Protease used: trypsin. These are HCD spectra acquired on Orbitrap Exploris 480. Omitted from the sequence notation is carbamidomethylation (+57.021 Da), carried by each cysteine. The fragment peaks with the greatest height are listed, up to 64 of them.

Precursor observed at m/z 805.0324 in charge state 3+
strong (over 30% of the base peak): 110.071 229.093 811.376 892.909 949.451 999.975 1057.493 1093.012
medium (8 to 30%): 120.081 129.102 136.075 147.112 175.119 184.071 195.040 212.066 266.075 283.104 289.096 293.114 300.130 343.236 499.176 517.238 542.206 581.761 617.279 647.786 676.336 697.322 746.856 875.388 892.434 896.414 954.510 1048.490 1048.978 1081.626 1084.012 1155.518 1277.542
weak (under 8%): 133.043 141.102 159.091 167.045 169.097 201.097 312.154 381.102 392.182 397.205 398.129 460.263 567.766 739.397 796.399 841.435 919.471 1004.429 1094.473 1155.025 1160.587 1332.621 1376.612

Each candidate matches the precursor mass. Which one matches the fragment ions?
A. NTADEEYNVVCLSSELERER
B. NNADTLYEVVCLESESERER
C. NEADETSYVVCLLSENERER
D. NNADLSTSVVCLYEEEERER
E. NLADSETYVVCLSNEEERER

Choice B, NNADTLYEVVCLESESERER. Count of matched b and y ions: 2 for A, 14 for B, 2 for C, 7 for D and 3 for E.

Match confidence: very high, 99%
Fragment annotation: 175.12 (y1); 460.26 (y3); 676.34 (y5); 647.79 (y10²⁺); 697.32 (y11²⁺); 746.86 (y12²⁺); 811.38 (y13²⁺); 892.91 (y14²⁺); 949.45 (y15²⁺); 999.98 (y16²⁺); 1057.49 (y17²⁺); 1093.01 (y18²⁺); 229.09 (b2); 300.13 (b3); 875.39 (y7-NH3); 1004.43 (y8-NH3); 1277.54 (y10-NH3); 1376.61 (y11-NH3); 1048.49 (y17-H2O²⁺); 1048.98 (y17-NH3²⁺); 212.07 (b2-NH3); 283.10 (b3-NH3); 398.13 (b4-NH3); 499.18 (b5-NH3); 201.10 (a2); 293.11 (internal YE); 392.18 (internal YEV); 133.04 (immonium C(cam)); 136.08 (immonium Y)
Looks chimeric with: KDNDFIYHEAVPALDTLQPVK, 3+, precursor 805.09. Ions: 147.11 (y1); 343.24 (y3); 896.41 (b7); 1081.63 (y10); 1332.62 (b11)